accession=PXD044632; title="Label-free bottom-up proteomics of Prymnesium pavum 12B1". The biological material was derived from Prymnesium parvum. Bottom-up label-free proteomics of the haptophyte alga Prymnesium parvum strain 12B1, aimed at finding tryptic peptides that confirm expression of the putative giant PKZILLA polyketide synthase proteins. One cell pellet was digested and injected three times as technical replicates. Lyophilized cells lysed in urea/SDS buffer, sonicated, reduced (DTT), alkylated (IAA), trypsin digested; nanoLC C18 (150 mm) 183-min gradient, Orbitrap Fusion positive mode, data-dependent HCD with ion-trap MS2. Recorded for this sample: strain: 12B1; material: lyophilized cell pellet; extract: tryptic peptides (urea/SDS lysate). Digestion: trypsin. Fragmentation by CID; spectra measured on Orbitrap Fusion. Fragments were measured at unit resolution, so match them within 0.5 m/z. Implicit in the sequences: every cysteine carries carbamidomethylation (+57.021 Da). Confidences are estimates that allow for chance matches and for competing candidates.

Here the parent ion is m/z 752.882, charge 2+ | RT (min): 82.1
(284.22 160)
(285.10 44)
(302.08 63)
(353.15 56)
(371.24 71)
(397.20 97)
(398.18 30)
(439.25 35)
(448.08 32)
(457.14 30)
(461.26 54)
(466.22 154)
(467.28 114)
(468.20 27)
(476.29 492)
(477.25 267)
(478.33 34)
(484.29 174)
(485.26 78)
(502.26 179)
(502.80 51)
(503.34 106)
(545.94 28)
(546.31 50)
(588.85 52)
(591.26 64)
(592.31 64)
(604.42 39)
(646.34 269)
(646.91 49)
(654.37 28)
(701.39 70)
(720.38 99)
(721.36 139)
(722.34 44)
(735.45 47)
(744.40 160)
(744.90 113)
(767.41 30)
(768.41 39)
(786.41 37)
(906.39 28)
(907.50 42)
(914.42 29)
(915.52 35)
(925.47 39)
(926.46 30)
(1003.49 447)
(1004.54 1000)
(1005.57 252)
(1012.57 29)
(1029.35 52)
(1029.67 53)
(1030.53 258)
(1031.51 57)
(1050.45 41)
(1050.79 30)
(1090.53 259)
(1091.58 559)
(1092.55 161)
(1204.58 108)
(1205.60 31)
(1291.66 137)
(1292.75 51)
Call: TLSISPSVEDPGFR [high]
Monoisotopic mass: 1503.7569 Da
Intensity explained: 29%
Backbone bonds with an ion: 7 of 13
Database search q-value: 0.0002
Source protein: methionine synthase (AB1Y20_000608, A0AB34K906)
Location: 220-233
Stretches of unproven order: T1-S3, S7-V8, P11-R14
Assigned peaks: b3-H2O 284.22; b3 302.08; b4-H2O 397.20; b4-H2O M+1 398.18; y4 476.29; b5-H2O 484.29; b5 502.26; y10 2+ 545.94; y5 591.26; y6 720.38; b8-H2O 767.41; y8 906.39; b9 914.42; y9 1003.49; y10 1090.53